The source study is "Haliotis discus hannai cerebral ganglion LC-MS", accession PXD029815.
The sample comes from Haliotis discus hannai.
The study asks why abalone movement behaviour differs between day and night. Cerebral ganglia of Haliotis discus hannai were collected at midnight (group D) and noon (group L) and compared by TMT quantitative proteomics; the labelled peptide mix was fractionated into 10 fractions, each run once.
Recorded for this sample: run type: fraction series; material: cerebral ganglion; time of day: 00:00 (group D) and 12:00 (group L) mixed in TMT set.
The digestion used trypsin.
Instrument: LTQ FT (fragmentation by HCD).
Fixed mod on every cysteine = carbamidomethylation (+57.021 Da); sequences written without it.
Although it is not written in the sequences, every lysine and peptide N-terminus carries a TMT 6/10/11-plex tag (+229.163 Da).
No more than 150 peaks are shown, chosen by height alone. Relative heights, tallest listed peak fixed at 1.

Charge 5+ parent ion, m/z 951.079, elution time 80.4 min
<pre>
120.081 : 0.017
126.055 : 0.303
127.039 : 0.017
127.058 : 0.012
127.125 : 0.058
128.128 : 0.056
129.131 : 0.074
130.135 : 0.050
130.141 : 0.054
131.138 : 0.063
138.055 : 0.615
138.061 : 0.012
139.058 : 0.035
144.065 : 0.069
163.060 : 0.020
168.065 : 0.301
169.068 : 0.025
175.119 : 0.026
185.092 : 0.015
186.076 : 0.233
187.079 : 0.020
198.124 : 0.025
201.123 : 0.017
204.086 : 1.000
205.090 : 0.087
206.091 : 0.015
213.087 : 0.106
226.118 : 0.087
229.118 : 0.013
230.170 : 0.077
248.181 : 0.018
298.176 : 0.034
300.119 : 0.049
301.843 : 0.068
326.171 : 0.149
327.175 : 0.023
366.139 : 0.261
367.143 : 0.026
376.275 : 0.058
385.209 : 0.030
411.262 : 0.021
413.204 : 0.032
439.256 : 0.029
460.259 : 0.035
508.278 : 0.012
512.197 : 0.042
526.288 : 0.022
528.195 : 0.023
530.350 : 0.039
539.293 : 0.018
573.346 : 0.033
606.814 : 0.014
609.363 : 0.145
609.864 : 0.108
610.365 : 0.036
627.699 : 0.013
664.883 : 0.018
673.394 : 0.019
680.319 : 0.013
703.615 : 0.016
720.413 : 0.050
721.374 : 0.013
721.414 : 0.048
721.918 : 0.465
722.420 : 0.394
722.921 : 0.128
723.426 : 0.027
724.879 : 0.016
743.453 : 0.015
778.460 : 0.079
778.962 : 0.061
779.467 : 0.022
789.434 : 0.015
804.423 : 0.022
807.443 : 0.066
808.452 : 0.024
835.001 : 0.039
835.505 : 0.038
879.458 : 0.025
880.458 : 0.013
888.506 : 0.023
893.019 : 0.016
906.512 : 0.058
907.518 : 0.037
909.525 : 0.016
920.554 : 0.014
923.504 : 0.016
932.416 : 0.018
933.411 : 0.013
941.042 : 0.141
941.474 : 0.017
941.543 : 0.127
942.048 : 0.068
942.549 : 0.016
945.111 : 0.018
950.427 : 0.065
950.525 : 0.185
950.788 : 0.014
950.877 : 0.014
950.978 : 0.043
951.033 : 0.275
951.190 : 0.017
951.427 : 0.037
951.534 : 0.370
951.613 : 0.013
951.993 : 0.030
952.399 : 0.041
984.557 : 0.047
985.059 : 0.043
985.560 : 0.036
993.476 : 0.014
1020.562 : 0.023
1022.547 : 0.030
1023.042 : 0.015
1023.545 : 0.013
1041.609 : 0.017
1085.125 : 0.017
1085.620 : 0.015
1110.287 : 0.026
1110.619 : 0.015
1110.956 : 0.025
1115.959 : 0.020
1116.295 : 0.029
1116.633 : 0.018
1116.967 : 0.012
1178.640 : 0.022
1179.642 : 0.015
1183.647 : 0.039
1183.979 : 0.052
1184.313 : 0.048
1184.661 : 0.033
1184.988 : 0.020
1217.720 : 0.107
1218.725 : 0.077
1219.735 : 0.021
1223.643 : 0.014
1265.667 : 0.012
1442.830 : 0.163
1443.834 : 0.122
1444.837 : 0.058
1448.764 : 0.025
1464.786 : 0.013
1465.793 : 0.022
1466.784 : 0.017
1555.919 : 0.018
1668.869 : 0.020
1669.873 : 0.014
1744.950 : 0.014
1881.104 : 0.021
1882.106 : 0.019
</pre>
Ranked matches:
#1 TELFSVN[+1403.5073]GTSLSPDILPQPTVAYRPGK selected as M+2 (confidence 90%)
PTMs: an N-glycan of composition HexNAc3Hex4Fuc1 on N7
Molecular formula: C200[13C]8H336N38[15N]2O84
Theoretical neutral mass: 4748.3459 Da
Backbone bonds with an ion: 18 of 26
Matched peaks:
120.081	immonium F
127.125	tag reporter
128.128	tag reporter
129.131	tag reporter
130.135	tag reporter
130.141	tag reporter
131.138	tag reporter
138.055	ox HexNAc fragment
139.058	ox HexNAc fragment isotope
144.065	ox HexNAc fragment
168.065	ox HexNAc-2H2O
169.068	ox HexNAc-2H2O isotope
185.092	internal SP
186.076	ox HexNAc-H2O
187.079	ox HexNAc-H2O isotope
198.124	internal PQ-CO
201.123	internal SL
204.086	ox HexNAc
205.090	ox HexNAc isotope
206.091	ox HexNAc 2nd isotope
213.087	internal PD
226.118	internal PQ
229.118	internal DI
230.170	cleaved tag
298.176	internal LSP
300.119	internal SPD
326.171	internal PDI
327.175	internal PDI isotope
366.139	ox HexHexNAc
367.143	ox HexHexNAc isotope
376.275	y_1
385.209	internal SLSP
413.204	internal LSPD
439.256	internal PDIL
460.259	b_2
512.197	ox HexHexNAcFuc
528.195	ox Hex2HexNAc
530.350	y_3
573.346	b_3
609.363	y_9 2+
609.864	y_9 2+ isotope
610.365	y_9 2+ 2nd isotope
627.699	y_15 3+
664.883	y_10-NH3 2+
673.394	y_10 2+
720.413	b_4
721.414	b_4 isotope
721.918	y_11 2+
722.420	y_11 2+ isotope
722.921	y_11 2+ 2nd isotope
723.426	y_11 2+ 3rd isotope
778.460	y_12 2+
778.962	y_12 2+ isotope
779.467	y_12 2+ 2nd isotope
789.434	b_5-H2O
807.443	b_5
808.452	b_5 isotope
835.001	y_13 2+
835.505	y_13 2+ isotope
888.506	b_6-H2O
906.512	b_6
907.518	b_6 isotope
920.554	y_6
941.042	y_15 2+
941.543	y_15 2+ isotope
942.048	y_15 2+ 2nd isotope
942.549	y_15 2+ 3rd isotope
984.557	y_16 2+
985.059	y_16 2+ isotope
985.560	y_16 2+ 2nd isotope
1020.562	b_7
1115.959	Y0 3+
1116.295	Y0 3+ isotope
1116.633	Y0 3+ 2nd isotope
1116.967	Y0 3+ 3rd isotope
1178.640	b_9
1179.642	b_9 isotope
1183.647	Y1 3+
1183.979	Y1 3+ isotope
1184.313	Y1 3+ 2nd isotope
1217.720	y_9
1218.725	y_9 isotope
1219.735	y_9 2nd isotope
1265.667	b_10
1442.830	y_11
1443.834	y_11 isotope
1444.837	y_11 2nd isotope
1448.764	b_12-NH3
1465.793	b_12
1555.919	y_12
1881.104	y_15
1882.106	y_15 isotope